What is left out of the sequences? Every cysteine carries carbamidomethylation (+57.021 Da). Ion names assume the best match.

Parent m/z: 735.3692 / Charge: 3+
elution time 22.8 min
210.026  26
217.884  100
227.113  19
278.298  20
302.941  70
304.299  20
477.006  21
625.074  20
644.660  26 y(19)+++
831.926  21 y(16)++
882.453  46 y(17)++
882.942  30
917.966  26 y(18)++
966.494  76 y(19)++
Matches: {"GNTPATGTTQGKKAEGTQNQSK": "60%"}
Observed mass: 2203.086 Da

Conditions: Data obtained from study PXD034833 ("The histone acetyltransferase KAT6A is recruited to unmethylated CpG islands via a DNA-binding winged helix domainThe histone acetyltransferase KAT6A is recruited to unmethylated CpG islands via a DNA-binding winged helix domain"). The sample under study is from Homo sapiens. Sample conditions: strain: HEK293; material: cells; extract: FLAG immunoprecipitation. Protease: trypsin. Instrument = Q Exactive HF; fragmentation = HCD.